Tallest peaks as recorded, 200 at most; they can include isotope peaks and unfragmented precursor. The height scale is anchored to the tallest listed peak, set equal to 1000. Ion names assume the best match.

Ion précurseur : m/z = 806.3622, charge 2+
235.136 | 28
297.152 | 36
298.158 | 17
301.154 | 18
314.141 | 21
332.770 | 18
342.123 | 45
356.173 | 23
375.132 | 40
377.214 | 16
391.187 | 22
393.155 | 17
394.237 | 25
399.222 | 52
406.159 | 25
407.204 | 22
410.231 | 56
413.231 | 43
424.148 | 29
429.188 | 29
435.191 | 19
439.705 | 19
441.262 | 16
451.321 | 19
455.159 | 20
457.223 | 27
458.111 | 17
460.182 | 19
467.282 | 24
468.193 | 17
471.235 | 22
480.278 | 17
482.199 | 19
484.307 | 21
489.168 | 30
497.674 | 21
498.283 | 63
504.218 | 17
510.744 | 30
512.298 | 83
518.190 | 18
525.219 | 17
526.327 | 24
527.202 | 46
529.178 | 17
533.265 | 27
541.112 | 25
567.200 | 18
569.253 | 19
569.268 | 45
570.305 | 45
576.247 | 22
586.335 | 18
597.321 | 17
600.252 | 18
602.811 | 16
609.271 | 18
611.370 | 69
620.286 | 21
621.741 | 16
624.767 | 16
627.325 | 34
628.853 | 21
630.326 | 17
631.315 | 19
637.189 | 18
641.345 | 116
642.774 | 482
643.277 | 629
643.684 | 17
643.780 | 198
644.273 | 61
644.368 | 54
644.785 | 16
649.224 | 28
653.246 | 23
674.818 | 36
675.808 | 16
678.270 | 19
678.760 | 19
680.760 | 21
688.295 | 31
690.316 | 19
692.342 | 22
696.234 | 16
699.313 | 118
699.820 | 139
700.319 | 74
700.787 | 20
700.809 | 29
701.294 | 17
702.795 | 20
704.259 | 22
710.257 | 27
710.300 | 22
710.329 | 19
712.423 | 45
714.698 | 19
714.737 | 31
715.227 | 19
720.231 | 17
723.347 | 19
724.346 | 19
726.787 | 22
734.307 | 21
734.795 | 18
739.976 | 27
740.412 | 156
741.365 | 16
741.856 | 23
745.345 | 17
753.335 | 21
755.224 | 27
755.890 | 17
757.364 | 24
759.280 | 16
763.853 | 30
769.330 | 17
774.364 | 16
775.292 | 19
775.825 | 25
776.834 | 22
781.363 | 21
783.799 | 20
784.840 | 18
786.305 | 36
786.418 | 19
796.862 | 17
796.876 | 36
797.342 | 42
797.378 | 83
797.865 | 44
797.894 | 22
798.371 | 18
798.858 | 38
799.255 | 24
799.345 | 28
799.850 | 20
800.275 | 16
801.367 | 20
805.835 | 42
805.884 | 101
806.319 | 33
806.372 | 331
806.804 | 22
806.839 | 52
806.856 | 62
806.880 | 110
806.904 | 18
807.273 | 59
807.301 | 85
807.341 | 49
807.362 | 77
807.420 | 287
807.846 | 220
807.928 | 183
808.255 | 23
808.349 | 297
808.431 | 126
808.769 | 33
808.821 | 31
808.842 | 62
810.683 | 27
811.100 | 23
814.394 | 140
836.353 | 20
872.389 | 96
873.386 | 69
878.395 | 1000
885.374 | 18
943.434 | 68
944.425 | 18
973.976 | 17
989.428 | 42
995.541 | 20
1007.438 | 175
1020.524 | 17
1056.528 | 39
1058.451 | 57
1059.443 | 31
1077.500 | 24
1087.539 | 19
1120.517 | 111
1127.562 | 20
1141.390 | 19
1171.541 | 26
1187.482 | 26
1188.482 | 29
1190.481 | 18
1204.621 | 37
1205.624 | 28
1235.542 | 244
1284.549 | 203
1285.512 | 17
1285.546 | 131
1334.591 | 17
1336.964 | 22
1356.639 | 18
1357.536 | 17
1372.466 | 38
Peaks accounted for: {"569.27": "y4", "872.39": "y7 +GT[Dehydrated]Y", "943.43": "y8 +A", "1058.45": "y9 +D", "1187.48": "y10 +E", "1284.55": "y11 +P", "642.77": "y11^2", "699.31": "y12^2 +L", "797.38": "b8", "797.34": "y6-H2O", "690.32": "y12-H2O^2", "797.87": "parent-NH3^2", "643.28": "y11^2 isotope", "643.78": "y11^2 2nd isotope", "699.82": "y12^2 isotope", "700.32": "y12^2 2nd isotope", "798.37": "parent-NH3^2 isotope", "873.39": "y7 isotope", "1188.48": "y10 isotope", "1285.55": "y11 isotope"}
Interpretation: DVLPEDAGT[Dehydrated]YYC[Carbamidomethyl]VK (prob. 80%); or something else (prob. 20%)
Neutral mass: 1610.710 Da

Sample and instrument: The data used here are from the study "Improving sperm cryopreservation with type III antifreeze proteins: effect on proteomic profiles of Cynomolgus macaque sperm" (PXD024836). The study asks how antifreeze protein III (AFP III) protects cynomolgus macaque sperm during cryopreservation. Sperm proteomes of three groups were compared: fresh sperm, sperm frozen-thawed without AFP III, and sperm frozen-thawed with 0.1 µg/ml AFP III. The sample: organism: Macaca fascicularis; material: sperm. The sample was digested using trypsin. The instrument was timsTOF Pro.